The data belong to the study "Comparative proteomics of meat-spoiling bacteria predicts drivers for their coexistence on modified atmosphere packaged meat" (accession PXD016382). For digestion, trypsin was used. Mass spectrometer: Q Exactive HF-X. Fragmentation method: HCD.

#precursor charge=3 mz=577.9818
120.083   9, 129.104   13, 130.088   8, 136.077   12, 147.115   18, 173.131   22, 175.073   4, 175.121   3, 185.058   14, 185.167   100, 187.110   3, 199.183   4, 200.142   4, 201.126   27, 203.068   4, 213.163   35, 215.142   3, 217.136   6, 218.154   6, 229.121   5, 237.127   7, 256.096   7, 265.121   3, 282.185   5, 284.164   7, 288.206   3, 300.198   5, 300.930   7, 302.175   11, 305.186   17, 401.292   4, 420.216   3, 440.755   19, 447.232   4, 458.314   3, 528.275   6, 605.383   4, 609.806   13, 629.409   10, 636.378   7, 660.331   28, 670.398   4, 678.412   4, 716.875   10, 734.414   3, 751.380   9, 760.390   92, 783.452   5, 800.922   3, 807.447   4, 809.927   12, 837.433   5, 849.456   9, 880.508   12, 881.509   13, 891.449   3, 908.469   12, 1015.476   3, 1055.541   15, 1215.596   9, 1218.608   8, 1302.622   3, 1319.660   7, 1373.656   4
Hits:
* LVSLTYFANRFDSAK	99%
Elemental formula: C80H122N20O23; Error: +14.1 ppm; Bonds covered: 12 of 14; Species: Carnobacterium maltaromaticum; Residues the ladder does not order: N9-F11
Identified fragments:
  120.083 immonium F
  129.104 y1-H2O
  130.088 y1-NH3
  136.077 immonium Y
  147.115 y1
  175.073 internal DS-CO
  185.058 internal DS-H2O
  185.167 a2
  187.110 internal VS
  200.142 y2-H2O
  201.126 y2-NH3
  203.068 internal DS
  213.163 b2
  215.142 internal LT
  218.154 y2
  237.127 internal TY-CO
  265.121 internal TY
  282.185 b3-H2O
  284.164 internal SLT-H2O
  300.198 b3
  302.175 internal SLT
  305.186 y3
  420.216 y4
  528.275 y9 2+
  609.806 y10 2+
  660.331 y11 2+
  716.875 y12 2+
  751.380 y13-H2O 2+
  760.390 y13 2+
  800.922 y14-H2O 2+
  809.927 y14 2+
  837.433 y7
  891.449 y8-NH3
  908.469 y8
  1055.541 y9
  1218.608 y10
  1302.622 y11-NH3
  1319.660 y11